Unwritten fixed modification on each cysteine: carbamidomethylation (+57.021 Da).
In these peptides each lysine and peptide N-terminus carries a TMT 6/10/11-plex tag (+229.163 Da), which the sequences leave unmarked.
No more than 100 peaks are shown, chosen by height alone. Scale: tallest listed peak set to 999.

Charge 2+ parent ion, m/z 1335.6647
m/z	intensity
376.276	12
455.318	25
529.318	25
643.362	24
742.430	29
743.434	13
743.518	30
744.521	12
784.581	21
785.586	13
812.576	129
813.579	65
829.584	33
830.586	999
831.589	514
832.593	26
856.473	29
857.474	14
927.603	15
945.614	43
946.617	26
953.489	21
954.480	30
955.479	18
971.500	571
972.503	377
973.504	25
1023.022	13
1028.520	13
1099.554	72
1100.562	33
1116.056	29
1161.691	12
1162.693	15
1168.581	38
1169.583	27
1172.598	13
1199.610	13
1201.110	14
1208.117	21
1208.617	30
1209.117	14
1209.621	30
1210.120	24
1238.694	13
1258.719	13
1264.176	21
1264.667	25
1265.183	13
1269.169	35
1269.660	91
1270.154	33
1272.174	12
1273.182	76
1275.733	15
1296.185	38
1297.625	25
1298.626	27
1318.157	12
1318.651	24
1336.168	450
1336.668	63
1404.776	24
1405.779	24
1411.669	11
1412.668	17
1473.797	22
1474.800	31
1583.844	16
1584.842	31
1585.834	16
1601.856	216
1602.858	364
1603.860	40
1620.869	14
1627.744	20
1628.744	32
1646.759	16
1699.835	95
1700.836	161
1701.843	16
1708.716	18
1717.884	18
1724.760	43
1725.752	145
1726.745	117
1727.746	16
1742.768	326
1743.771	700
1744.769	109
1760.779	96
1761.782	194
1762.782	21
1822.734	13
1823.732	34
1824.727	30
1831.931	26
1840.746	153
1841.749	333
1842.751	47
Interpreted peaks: y1 +K 376.276 | y3 +PK 830.586 | y4 +D 945.614 | y6 +SE 1161.691 | y7 +N 1275.733 | y8 +E 1404.776 | y11 +GAS(+79.97) 1699.835 | b3 +LGE 529.318 | b4 +N 643.362 | b5 +V 742.430 | b6 +N 856.473 | b7 +D 971.500 | b8 +G 1028.520 | b9 +A 1099.554 | b15 1840.746 | y3-H2O 812.576 | y4-H2O 927.603 | y9-H3PO4 1473.797 | y11-H3PO4 1601.856 | b7-H2O 953.489 | b7-NH3 954.480 | b10-H3PO4 1168.581 | b11-H3PO4 1297.625 | b12-H3PO4 1411.669 | b14-H3PO4 1627.744 | b15-H3PO4 1742.768 | b15-H2O 1822.734 | b15-NH3 1823.732 | int. PK 455.318 | b5 13C 743.434 | y3-H2O 13C 813.579 | y3 13C 831.589 | y3 13C2 832.593 | b6 13C 857.474 | y4 13C 946.617 | b7-NH3 13C 955.479 | b7 13C 972.503 | b7 13C2 973.504 | b9 13C 1100.562 | y6 13C 1162.693 | b10-H3PO4 13C 1169.583 | b11-H3PO4 13C 1298.626 | y8 13C 1405.779 | b12-H3PO4 13C 1412.668 | y9-H3PO4 13C 1474.800 | y11-H3PO4 13C 1602.858 | y11-H3PO4 13C2 1603.860 | b14-H3PO4 13C 1628.744 | y11 13C 1700.836 | y11 13C2 1701.843 | b15-NH3 13C 1824.727 | b15 13C 1841.749 | b15 13C2 1842.751
Suggested sequence: LGENVNDGAS(+79.97)ENSEDPKK
Estimated confidence: very strong, 99%
Formula: C100[13C]12H184N26[15N]3O43P
Intensity explained: 65%
Backbone bonds with an ion: 13 of 17
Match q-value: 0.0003
Neutral mass: 2669.315 Da

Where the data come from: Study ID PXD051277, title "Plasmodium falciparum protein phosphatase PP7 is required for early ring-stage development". Sample species: Plasmodium falciparum 3D7. The study examines the role of the calcium-dependent phosphatase PP7 in asexual blood-stage Plasmodium falciparum using a rapamycin-inducible DiCre gene disruption line. Schizonts from vehicle (DMSO) and rapamycin-treated PP7-HA:loxP parasites (five replicates each) were pooled into one TMT10plex set for phosphoproteomics, so each run mixes both conditions. The sample: strain: 3D7 DiCre PP7-HA:loxP; material: schizonts (saponin-lysed parasite pellet); medium: RPMI 1640 with Albumax II in human erythrocytes; extract: SMOAC phosphopeptide enrichment, basic reversed-phase fractionation; tmt channels: vehicle (DMSO) vs rapamycin-induced PP7 disruption, 5 each; fraction: fraction 4. Peptides were generated by digestion with trypsin. Instrument used: Orbitrap Eclipse. Fragmentation used: CID.